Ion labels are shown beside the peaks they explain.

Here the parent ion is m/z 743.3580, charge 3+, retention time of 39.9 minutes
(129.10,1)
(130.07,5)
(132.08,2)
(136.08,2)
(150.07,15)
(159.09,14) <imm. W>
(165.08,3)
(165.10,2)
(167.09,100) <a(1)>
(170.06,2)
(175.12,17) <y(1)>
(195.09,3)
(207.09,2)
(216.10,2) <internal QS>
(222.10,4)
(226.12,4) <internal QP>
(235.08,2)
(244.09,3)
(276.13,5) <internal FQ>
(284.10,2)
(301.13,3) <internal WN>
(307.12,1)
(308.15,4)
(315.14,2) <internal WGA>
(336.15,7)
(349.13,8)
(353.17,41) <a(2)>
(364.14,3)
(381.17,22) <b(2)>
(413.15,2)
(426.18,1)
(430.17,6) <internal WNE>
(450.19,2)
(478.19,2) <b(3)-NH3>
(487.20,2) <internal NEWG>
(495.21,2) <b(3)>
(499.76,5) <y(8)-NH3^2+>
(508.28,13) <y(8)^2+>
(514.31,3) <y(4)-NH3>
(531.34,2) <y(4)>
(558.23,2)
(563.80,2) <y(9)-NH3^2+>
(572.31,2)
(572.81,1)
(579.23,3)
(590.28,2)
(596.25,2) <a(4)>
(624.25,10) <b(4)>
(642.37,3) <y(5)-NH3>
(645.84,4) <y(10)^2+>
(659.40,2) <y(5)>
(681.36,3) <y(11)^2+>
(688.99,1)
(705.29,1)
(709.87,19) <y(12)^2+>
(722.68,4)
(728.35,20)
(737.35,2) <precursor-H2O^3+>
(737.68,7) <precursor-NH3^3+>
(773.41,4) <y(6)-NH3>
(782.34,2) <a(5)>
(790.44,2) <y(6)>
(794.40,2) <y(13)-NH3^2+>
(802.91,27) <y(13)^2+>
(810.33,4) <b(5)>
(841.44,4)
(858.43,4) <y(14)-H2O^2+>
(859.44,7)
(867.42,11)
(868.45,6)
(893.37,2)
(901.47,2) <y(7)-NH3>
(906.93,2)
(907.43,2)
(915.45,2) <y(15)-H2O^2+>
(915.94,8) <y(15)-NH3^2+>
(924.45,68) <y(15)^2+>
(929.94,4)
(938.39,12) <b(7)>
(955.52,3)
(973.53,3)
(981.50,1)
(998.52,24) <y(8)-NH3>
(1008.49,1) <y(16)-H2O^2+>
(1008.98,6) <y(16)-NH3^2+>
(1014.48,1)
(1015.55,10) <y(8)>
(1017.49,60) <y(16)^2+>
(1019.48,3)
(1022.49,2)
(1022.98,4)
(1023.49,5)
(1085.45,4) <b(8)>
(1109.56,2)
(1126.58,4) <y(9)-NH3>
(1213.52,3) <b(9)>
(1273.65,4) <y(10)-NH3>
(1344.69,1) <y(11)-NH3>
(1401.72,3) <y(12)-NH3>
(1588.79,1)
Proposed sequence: H[Carbamidomethyl]WNEWGAFQPQMQSLRR - about even or [Carbamidomethyl]-HWNEWGAFQPQMQSLRR - less likely
Source protein: Beta-crystallin B1 (CRYBB1, P53674)
Residues: 215-231

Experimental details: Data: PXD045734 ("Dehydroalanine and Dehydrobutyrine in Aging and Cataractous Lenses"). The biological material was derived from Homo sapiens. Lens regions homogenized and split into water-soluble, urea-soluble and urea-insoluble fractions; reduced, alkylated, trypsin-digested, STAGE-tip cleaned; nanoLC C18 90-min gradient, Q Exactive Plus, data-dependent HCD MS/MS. Sample conditions: material: lens fiber cells; extract: urea-insoluble fraction. Digestion was done with trypsin. These are HCD spectra.